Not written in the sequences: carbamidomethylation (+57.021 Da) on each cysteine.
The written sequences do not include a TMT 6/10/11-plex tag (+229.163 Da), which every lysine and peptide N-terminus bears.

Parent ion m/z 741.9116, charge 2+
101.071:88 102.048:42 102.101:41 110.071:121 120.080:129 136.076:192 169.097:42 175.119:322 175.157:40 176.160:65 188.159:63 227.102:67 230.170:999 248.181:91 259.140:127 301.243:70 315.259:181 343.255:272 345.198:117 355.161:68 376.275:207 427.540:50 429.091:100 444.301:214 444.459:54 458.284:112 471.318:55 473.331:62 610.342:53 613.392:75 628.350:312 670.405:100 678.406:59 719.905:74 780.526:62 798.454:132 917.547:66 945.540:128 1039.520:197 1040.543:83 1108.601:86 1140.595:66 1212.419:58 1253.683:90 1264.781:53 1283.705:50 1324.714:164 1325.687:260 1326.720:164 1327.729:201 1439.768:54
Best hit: LTPEQFYVTR
ID confidence: 99%
Formula: C66[13C]4H108N15[15N]O19 | Calculated monoisotopic mass: 1481.8081 Da | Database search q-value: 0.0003 | Protein match: Methionine-R-sulfoxide reductase B2, mitochondrial (Msrb2, Q4FZX5) | Location: 50-59 | Species: Rattus norvegicus
What each peak is:
| m/z | ion |
|---|---|
| 101.071 | immonium Q |
| 120.080 | immonium F |
| 136.076 | immonium Y |
| 175.119 | y1 |
| 230.170 | cleaved tag |
| 259.140 | y2-NH3 |
| 315.259 | a1 |
| 343.255 | b1 |
| 355.161 | internal PEQ |
| 444.301 | b2 |
| 670.405 | b4 |
| 798.454 | b5 |
| 1039.520 | y8 |
| 1108.601 | b7 |

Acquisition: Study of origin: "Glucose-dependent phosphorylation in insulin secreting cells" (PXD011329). Biological source: Rattus norvegicus. Recorded for this sample: strain: INS-1E; material: cell lysate; medium: Krebs-Ringer bicarbonate HEPES buffer; multiplexed conditions: high glucose 16.7 mM and low glucose 2.5 mM at 5, 30 and 60 min. Cleaved with trypsin. Analysis was carried out on LTQ Orbitrap Elite.